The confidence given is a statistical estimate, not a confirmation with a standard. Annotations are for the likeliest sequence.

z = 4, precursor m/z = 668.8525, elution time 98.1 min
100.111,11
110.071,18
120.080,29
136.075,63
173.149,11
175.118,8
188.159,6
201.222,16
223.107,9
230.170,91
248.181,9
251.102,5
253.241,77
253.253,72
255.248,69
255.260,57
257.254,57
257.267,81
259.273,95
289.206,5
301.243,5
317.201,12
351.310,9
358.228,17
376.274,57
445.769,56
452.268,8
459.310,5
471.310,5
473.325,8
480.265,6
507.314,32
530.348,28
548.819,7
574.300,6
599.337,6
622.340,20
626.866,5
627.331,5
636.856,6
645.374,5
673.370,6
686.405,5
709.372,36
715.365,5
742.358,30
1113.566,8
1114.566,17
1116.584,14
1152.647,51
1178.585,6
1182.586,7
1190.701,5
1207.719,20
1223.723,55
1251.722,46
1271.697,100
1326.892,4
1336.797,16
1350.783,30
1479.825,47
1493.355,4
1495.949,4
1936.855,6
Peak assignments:
tag ion: 230.170
immonium Y: 136.075
y(1): 376.274
a(7): 1223.723
b(6): 1152.647
b(9): 1479.825
b(7): 1251.722
y(4): 709.372
y(2): 507.314
b(8): 1350.783
immonium F: 120.080
y(3): 622.340
immonium H: 110.071
b(1): 358.228
Putative peptide: [TMT6plex]-QHK[TMT6plex]NEGVVEFSSYSDMK[TMT6plex], 0.99
Mods: a TMT 6/10/11-plex tag on the N-terminus, a TMT 6/10/11-plex tag on K3 and a TMT 6/10/11-plex tag on K17 | Calculated monoisotopic mass: 2671.3884 Da | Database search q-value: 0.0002 | Neutral mass: 2671.381 Da

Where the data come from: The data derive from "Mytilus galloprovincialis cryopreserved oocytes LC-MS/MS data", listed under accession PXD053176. The biological material was derived from Mytilus galloprovincialis. Recorded for this sample: material: oocytes; multiplexed conditions: seawater control, DMSO 1.5 M, ethylene glycol 1.5 M, each cryoprotectant with flash freezing or monitored slow freezing; fraction: 5. Peptides were produced with trypsin as the protease. Source instrument: LTQ Orbitrap Elite.